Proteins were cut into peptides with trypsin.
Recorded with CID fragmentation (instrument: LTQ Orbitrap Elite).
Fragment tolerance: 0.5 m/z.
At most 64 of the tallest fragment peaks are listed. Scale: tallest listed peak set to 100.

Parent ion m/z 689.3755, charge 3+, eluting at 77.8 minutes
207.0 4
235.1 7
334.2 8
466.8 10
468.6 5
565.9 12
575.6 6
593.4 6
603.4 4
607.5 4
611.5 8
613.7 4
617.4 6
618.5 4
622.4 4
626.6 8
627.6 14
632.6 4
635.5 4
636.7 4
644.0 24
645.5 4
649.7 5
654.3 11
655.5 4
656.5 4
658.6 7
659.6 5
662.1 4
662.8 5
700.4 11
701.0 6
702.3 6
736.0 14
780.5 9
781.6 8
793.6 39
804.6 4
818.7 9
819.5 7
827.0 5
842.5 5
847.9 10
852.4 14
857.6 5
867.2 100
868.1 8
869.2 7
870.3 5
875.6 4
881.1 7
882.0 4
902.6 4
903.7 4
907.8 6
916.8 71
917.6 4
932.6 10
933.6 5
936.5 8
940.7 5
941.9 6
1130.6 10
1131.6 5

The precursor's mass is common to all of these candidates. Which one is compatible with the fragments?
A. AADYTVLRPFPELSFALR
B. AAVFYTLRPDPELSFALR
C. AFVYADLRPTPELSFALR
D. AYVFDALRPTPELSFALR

Candidate D, AYVFDALRPTPELSFALR. Matching the b and y ions to the spectrum gives 4 for A, 4 for B, 11 for C and 16 for D.

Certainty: almost certain, 99%
Fragment assignments: 593.4 -> y5, 932.6 -> y8, 466.8 -> y8 2+, 1130.6 -> y10, 565.9 -> y10 2+, 644.0 -> y11 2+, 700.4 -> y12 2+, 736.0 -> y13 2+, 793.6 -> y14 2+, 867.2 -> y15 2+, 916.8 -> y16 2+, 611.5 -> y16 3+, 235.1 -> b2, 334.2 -> b3, 780.5 -> b7, 936.5 -> b8, 207.0 -> a2, 933.6 -> y8 13C, 1131.6 -> y10 13C